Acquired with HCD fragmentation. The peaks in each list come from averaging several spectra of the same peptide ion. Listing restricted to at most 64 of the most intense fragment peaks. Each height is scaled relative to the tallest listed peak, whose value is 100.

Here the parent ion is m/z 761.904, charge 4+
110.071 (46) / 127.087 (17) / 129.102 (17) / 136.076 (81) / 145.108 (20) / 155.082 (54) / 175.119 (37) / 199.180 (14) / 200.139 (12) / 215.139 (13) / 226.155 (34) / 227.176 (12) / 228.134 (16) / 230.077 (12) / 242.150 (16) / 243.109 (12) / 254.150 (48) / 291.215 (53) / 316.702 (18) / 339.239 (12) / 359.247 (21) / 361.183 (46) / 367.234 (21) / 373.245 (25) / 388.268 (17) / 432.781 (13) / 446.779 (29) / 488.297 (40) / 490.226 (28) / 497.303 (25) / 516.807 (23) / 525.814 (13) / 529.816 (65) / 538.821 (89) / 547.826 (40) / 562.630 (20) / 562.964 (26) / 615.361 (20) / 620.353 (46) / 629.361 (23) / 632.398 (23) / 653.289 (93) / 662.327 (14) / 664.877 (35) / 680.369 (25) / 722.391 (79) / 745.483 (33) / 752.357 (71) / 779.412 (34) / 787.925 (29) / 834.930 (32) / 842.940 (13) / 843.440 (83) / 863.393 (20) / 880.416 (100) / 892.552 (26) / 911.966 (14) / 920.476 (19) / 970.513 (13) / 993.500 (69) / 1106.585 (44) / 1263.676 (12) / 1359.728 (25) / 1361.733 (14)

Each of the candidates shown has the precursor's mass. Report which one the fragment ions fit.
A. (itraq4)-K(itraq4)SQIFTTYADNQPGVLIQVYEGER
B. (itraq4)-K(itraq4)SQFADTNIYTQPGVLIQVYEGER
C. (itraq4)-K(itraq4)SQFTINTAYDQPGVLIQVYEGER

Best fit: A
Matched b and y ions stand at 24 for A, 15 for B and 16 for C.

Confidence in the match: 99%
Annotated peaks: {"y7": 880.42, "y5": 653.29, "b7-H2O 2+": 538.82, "b12 2+": 843.44, "immonium Y": 136.08, "b10 2+": 722.39, "y6": 752.36, "y8": 993.50, "internal PG": 155.08, "internal PGV": 254.15, "y3": 361.18, "b8-H2O 2+": 620.35, "y9": 1106.59, "b6-H2O 2+": 488.30, "b7 2+": 547.83, "y1": 175.12, "b9 2+": 664.88, "b11 2+": 779.41, "b4": 745.48, "b12-NH3 2+": 834.93, "b5 2+": 446.78, "y4": 490.23, "b5": 892.55, "y12": 1359.73, "y12 2+": 680.37, "b4 2+": 373.25, "b6 2+": 497.30, "b8 2+": 629.36, "b3": 632.40, "internal PGVL": 367.23, "y7-NH3": 863.39, "whole tag": 145.11, "b14 2+": 920.48, "b3 2+": 316.70, "internal PG-CO": 127.09, "internal QI": 242.15, "internal QV": 228.13, "b14-NH3 2+": 911.97, "internal LI-CO": 199.18, "internal LI": 227.18, "internal DN": 230.08, "internal QV-CO": 200.14, "internal NQ": 243.11}